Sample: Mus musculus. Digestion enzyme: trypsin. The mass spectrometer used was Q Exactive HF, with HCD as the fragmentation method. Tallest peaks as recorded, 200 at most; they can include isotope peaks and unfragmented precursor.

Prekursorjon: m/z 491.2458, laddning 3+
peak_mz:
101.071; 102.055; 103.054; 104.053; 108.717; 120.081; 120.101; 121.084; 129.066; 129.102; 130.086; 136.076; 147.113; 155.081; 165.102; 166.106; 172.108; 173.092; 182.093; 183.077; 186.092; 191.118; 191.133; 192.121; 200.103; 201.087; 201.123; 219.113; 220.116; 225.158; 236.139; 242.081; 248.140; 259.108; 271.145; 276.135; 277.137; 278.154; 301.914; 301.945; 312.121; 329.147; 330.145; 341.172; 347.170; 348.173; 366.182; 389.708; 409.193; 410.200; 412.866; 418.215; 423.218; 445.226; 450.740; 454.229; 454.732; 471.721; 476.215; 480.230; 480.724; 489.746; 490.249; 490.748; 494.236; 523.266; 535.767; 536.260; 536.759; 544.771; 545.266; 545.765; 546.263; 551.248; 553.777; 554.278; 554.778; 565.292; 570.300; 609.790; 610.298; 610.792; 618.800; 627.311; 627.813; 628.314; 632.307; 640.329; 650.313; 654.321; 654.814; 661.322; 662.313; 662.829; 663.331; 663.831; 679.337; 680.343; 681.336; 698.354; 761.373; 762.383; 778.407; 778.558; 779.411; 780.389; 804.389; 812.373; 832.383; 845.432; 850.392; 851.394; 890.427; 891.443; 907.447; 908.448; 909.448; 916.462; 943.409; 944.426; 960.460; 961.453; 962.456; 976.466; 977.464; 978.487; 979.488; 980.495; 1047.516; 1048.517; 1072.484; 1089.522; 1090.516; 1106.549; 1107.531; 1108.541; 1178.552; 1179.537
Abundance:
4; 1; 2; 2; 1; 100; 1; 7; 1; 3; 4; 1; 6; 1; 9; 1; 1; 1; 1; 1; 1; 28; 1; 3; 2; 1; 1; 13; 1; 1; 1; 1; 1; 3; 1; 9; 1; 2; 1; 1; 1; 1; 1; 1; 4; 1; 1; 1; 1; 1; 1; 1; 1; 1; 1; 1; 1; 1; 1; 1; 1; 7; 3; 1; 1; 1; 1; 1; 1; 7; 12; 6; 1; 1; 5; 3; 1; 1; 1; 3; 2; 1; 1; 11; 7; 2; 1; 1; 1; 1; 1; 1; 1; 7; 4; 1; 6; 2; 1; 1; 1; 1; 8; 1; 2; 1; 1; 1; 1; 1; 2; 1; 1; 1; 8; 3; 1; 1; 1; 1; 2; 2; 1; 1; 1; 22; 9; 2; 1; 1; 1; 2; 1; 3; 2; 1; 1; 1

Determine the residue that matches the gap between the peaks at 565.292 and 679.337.
Gap 114.045: asparagine (N), residue mass 114.043.

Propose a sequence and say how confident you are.
- FAFQAEVNRMMK, 99%

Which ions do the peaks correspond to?
imm(Q) = 101.07; imm(E) = 102.06; imm(M) = 104.05; imm(F) = 120.08; imm(F) 13C = 121.08; y1-H2O = 129.10; y1-NH3 = 130.09; y1 = 147.11; int(QA-CO) = 172.11; int(AE-CO) = 173.09; int(AE-H2O) = 183.08; a2 = 191.12; a2 13C = 192.12; int(QA) = 200.10; int(AE) = 201.09; b2 = 219.11; b2 13C = 220.12; int(FQ-CO) = 248.14; int(FQ) = 276.14; int(FQ) 13C = 277.14; y2 = 278.15; int(QAE) = 329.15; int(AFQ) = 347.17; int(AFQ) 13C = 348.17; b3 = 366.18; y6++ = 389.71; y3 = 409.19; y3 13C = 410.20; y7-H2O++ = 445.23; y7++ = 454.23; y7++ 13C = 454.73; int(FQAE) = 476.22; b4 = 494.24; b9-H2O++ = 523.27; y9-H2O++ = 544.77; y9-NH3++ = 545.27; y9-NH3++ 13C = 545.77; y9-NH3++ 13C2 = 546.26; y9++ = 553.78; y9++ 13C = 554.28; y9++ 13C2 = 554.78; y4 = 565.29; y10-NH3++ = 618.80; y10++ = 627.31; y10++ 13C = 627.81; y10++ 13C2 = 628.31; y11-NH3++ = 654.32; y5-NH3 = 662.31; y11++ = 662.83; y11++ 13C = 663.33; y11++ 13C2 = 663.83; y5 = 679.34; y5 13C = 680.34; y6 = 778.41; y6 13C = 779.41; y7-NH3 = 890.43; y8-NH3 = 961.45; y8-NH3 13C = 962.46; y8 = 978.49; y8 13C = 979.49; y8 13C2 = 980.50; y9-NH3 = 1089.52; y9-NH3 13C = 1090.52; y9 = 1106.55

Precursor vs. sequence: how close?
theoretical_mz=491.2443; error=+3.0 ppm.

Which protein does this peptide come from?
Endoplasmin (Hsp90b1, P08113), residues 76 to 87.

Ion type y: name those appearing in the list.
y1, y2, y3, y4, y5, y6, y7, y8, y9, y10 and y11.